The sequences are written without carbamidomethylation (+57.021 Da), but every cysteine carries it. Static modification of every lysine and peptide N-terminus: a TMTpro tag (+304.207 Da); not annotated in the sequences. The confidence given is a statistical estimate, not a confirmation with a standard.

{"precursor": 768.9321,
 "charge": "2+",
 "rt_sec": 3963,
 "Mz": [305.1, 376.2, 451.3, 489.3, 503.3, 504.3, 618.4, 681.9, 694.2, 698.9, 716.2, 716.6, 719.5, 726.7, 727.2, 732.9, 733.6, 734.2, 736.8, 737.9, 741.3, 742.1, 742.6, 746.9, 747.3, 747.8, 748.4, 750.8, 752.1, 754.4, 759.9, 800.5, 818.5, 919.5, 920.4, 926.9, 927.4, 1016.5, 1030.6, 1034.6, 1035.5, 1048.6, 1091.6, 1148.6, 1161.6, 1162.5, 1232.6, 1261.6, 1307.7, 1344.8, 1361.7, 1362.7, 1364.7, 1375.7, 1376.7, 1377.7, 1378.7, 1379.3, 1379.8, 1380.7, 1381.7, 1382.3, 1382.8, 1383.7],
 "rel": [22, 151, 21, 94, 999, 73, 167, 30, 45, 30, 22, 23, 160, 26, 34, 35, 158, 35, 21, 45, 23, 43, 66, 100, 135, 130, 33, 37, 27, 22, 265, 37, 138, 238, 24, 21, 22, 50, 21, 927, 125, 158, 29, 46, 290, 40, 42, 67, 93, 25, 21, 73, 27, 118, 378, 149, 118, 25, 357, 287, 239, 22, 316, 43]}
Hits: {"ALETVTDGGLTR": "secure"}
Mods: only the fixed ones
Molecular formula: C59[13C]7H114N16[15N]2O23
Calculated mass: 1535.8480 Da
Matched intensity: 54%
Cleavages seen: 7 of 11
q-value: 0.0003
Source protein: Putative serine/threonine protein kinase (KY5_4270c, A0A291QCI4)
Measured neutral mass: 1535.850 Da
Stretches of unproven order: E3-D7
Fragment annotation: {"b1": 376.2, "b2": 489.3, "y5": 503.3, "y5 M+1": 504.3, "b3 or y6": 618.4, "b4 or y7": 719.5, "p-H2O++": 759.9, "y8 or b5": 818.5, "y9 or b6": 919.5, "b7-H2O": 1016.5, "y10-H2O": 1030.6, "b7": 1034.6, "b7 M+1": 1035.5, "y10": 1048.6, "b8": 1091.6, "b9": 1148.6, "y11": 1161.6, "y11 M+1": 1162.5, "b10": 1261.6, "b11-H2O": 1344.8, "b11": 1362.7}

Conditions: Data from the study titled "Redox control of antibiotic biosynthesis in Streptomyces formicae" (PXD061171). Source organism: Streptomyces formicae. Digestion of the proteins employed trypsin. Spectra were acquired by CID fragmentation; the instrument was Orbitrap Eclipse. MS2 resolution: low (0.5 m/z tolerance).